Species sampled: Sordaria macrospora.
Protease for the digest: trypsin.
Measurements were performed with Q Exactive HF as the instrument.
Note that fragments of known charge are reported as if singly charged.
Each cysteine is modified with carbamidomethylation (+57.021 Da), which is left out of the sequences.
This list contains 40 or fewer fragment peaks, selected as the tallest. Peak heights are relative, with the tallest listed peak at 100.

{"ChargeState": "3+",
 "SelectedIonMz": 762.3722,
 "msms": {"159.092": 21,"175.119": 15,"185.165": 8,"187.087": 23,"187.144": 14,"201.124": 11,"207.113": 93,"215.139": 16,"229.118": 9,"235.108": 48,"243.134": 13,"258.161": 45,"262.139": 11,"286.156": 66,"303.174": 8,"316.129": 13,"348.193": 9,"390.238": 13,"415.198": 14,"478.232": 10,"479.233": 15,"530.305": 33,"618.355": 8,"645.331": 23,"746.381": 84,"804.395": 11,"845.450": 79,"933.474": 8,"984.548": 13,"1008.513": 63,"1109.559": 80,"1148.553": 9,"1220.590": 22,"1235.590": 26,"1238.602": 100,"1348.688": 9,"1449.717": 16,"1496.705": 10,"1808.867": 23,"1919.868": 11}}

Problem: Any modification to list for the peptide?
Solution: No.

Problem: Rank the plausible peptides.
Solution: SFLESNGTTLSTNWEEVKDK (secure, 99%)

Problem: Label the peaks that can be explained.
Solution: 262.139 is y2, 390.238 is y3, 618.355 is y5, 933.474 is y7, 1148.553 is y9, 1235.590 is y10, 1348.688 is y11, 1449.717 is y12, 804.395 is y14²⁺, 1808.867 is y16, 235.108 is b2, 348.193 is b3, 1238.602 is b12, 1919.868 is y17-H2O, 1220.590 is b12-H2O, 207.113 is a2, 159.092 is immonium W

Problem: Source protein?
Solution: SGT1 protein (SMACR_03192, A0A8S9A196), residues 430 to 449.

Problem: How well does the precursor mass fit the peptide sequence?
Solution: Computed m/z 762.3693, giving +3.9 ppm error.

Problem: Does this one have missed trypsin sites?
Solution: The chain stayed uncut after K18, which makes 1.

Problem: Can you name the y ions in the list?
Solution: y2, y3, y5, y7, y9, y10, y11, y12, y14 and y16.